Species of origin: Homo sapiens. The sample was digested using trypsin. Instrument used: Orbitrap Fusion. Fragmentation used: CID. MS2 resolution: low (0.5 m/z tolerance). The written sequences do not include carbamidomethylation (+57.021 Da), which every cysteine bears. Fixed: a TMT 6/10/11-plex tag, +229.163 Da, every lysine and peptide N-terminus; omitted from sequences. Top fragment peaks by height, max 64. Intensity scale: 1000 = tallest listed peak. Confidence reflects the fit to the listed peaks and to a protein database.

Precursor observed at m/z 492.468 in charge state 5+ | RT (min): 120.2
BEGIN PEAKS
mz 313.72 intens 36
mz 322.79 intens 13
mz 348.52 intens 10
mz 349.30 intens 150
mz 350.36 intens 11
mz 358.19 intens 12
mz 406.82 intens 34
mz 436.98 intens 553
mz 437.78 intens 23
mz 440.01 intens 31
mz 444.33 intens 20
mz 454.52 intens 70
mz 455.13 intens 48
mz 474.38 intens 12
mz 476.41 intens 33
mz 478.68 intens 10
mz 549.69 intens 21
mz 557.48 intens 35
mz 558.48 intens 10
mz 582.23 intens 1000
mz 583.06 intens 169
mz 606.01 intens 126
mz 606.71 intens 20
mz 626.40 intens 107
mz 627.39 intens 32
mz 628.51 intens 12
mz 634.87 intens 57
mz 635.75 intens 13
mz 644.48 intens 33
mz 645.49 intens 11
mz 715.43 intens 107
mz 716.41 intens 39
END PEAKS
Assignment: VDISAPDVDVHGPDWHLK, 0.99
Modifications: only the fixed ones | Formula: C106[13C]8H174N26[15N]2O32 | Theoretical neutral mass: 2457.3058 Da | Backbone bonds with an ion: 5 of 17 | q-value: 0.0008 | Species: Homo sapiens | Measured neutral mass: 2457.304 Da
Annotated peaks: y3²⁺ (313.72), b2 (444.33), b3 (557.48), b3 M+1 (558.48), y13³⁺ (582.23), y14³⁺ (606.01), y3 or b4-H2O (626.40), b4 (644.48), b4 M+1 (645.49), b5 (715.43), b5 M+1 (716.41)